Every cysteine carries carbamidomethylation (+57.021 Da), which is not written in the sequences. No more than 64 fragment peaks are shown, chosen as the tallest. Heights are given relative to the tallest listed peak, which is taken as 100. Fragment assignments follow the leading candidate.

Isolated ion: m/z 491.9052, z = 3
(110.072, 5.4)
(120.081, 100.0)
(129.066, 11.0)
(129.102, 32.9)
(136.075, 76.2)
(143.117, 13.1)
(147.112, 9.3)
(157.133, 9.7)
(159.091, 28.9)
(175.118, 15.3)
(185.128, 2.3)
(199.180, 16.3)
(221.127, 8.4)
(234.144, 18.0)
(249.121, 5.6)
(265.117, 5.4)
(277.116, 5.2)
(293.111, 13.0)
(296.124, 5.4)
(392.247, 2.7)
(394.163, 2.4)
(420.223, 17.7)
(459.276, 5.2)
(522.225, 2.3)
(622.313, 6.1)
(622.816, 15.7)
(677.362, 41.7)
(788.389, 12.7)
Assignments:
ion	m/z
y1 +K	147.112
y2 +S	234.144
y3 +W	420.223
y6 +GSL	677.362
b2 +GA	129.066
b5 +YET	522.225
y1-H2O	129.102
y7-NH3	788.389
internal TF-CO	221.127
internal TF	249.121
internal YE-CO	265.117
internal YE	293.111
internal YET	394.163
F immonium	120.081
Y immonium	136.075
W immonium	159.091
Putative peptide: GAYETFQGSLWSK
How sure: 0.75
Alternatives: GAYQTFEGSLWSK, probability 0.20
More than one sequence is compatible with the scan.
Measured neutral mass: 1472.694 Da

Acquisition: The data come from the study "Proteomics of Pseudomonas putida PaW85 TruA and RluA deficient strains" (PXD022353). The sample is from Pseudomonas putida KT2440. Proteins were subjected to digestion with trypsin. The instrument in this experiment was LTQ Orbitrap XL.